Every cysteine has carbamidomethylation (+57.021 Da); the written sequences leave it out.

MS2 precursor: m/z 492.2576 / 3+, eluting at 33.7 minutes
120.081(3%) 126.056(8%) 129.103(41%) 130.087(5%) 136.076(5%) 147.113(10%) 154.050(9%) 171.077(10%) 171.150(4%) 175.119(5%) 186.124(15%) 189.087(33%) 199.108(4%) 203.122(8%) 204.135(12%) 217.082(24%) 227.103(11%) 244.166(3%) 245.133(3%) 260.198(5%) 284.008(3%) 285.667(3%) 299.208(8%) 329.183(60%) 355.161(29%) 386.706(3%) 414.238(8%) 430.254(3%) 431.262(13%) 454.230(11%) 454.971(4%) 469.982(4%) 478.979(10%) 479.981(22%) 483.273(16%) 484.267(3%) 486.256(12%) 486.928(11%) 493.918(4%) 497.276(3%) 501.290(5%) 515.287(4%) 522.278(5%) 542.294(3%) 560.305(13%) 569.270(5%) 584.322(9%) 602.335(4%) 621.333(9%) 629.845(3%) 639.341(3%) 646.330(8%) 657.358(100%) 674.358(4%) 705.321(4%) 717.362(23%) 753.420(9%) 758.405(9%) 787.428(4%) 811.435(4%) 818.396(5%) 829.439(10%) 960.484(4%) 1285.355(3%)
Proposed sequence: (carb)-TEKIMATPEQVGK (very high, 99%)
PTMs: carbamylation on the N-terminus
Calculated monoisotopic mass: 1473.7497 Da
Mass error: +0.8 ppm
Bond coverage: 8 of 12
Protein: X-ray repair cross-complementing protein 6 (XRCC6, P12956)
Residues: 449-461
Species: Homo sapiens
Order taken from the database: T1-I4, Q10-V11
Assigned peaks: 147.113 (y1) | 204.135 (y2) | 431.262 (y4) | 560.305 (y5) | 657.358 (y6) | 329.183 (y6 2+) | 758.405 (y7) | 829.439 (y8) | 960.484 (y9) | 515.287 (b4) | 646.330 (b5) | 717.362 (b6) | 129.103 (y1-H2O) | 130.087 (y1-NH3) | 186.124 (y2-H2O) | 414.238 (y4-NH3) | 542.294 (y5-H2O) | 639.341 (y6-H2O) | 811.435 (y8-H2O) | 497.276 (b4-H2O) | 486.256 (parent-H2O 3+) | 199.108 (internal-TP) | 227.103 (internal-PE) | 245.133 (internal-IM) | 355.161 (internal-PEQ) | 454.230 (internal-PEQV)

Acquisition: Organism of origin: Homo sapiens. MS/MS fragmentation: HCD.